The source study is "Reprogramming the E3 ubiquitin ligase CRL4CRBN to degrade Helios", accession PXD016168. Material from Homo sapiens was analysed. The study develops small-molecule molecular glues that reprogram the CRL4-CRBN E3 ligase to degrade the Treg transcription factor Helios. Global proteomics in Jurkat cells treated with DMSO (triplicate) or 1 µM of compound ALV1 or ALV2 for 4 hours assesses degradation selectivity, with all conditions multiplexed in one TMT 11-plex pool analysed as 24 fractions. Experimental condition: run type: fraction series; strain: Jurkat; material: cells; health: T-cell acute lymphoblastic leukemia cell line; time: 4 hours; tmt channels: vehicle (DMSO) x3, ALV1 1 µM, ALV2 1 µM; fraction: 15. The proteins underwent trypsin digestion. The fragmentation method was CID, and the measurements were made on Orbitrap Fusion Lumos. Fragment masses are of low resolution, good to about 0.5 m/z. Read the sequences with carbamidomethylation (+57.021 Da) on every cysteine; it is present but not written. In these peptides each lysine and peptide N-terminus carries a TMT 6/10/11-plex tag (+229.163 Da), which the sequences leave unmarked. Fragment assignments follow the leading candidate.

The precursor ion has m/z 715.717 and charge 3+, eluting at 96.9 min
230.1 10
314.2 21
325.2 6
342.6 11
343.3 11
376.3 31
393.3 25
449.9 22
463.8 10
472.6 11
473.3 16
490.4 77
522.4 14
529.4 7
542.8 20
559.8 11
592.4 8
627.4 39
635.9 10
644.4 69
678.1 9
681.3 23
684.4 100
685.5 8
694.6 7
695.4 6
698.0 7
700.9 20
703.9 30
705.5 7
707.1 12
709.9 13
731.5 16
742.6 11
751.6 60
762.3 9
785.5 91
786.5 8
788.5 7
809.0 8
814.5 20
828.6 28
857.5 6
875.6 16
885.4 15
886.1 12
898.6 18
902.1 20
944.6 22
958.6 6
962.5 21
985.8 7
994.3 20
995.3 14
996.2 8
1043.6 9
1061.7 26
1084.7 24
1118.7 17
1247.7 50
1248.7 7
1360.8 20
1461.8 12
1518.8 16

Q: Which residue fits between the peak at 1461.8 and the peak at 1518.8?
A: Here the gap is 57.0, a match for glycine (G) with its residue mass of 57.0.

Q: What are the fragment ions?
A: b1 (343.3) | y1 (376.3) | y5^2 (393.3) | y6^2 (449.9) | y12^3 (472.6) | y2-17 (473.3) | y2 (490.4) | b8-18^2 (522.4) | b2 (529.4) | y8^2 (542.8) | b9^2 (559.8) | y9^2 (592.4) | y3 (627.4) | y10^2 (635.9) | b3 (644.4) | b11^2 (681.3) | y4 (684.4) | y4 13C (685.5) | precursor-18^3 (709.9) | b4 (731.5) | y13-18^2 (742.6) | y13^2 (751.6) | y5 (785.5) | y5 13C (786.5) | b5 (788.5) | y14^2 (809.0) | b14^2 (828.6) | b6-18 (857.5) | b6 (875.6) | b15^2 (885.4) | y6 (898.6) | y15^2 (902.1) | b7-18 (944.6) | b7 (962.5) | b8-18 (1043.6) | b8 (1061.7) | y8 (1084.7) | b9 (1118.7) | b10 (1247.7) | b10 13C (1248.7) | b11 (1360.8) | b12 (1461.8) | b13 (1518.8)

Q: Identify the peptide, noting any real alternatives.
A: LWDSGSSVGEITGHNK - very high

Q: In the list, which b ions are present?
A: b1, b2, b3, b4, b5, b6, b7, b8, b9, b10, b11, b12, b13, b14 and b15.

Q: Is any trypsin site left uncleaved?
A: There are none.

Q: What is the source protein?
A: WD repeat-containing protein 1 (WDR1, O75083), residues 132 to 147.